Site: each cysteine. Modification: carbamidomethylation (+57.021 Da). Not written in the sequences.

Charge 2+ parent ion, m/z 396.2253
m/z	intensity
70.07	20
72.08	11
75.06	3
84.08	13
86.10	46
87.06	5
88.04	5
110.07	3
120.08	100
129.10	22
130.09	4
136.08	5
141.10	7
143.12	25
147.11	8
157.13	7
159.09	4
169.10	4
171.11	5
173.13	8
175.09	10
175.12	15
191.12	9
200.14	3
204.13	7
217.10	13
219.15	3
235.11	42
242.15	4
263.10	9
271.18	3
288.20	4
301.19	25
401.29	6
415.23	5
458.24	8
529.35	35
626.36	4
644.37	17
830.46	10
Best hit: FN[+0.9840]GALLR (99%)
Modified residues: deamidation on N2; Elemental formula: C36H58N10O10; Calculated monoisotopic mass: 790.4337 Da; Precursor mass error: +2.9 ppm; Explained intensity: 52%; Bond coverage: 5 of 6; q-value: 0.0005; Protein match: UDP-glucose 4-epimerase (BJF96_g8849, A0A2J8E370); Residues: 188-194; Protein's organism: Verticillium dahliae; Measured neutral mass: 790.436 Da; Stretches of unproven order: G3-A4
Labelled peaks: 175.12 = y(1) +R | 288.20 = y(2) +L | 401.29 = y(3) +L | 529.35 = y(5) +GA | 644.37 = y(6) +N[+0.9840] | 263.10 = b(2) +FN[+0.9840] | 271.18 = y(2)-NH3 | 235.11 = a(2) | 242.15 = GAL internal | 86.10 = L/I immonium | 120.08 = F immonium

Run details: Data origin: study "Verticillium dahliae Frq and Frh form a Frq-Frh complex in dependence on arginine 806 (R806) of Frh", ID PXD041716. The sample was taken from Verticillium dahliae JR2. The sample: strain: JR2; material: mycelium; medium: simulated xylem medium; time: 2 days; extract: GFP pull-down eluate. Digestion enzyme: trypsin. Data acquired on Q Exactive HF. The software merged each recognised isotope cluster into one peak at charge 1.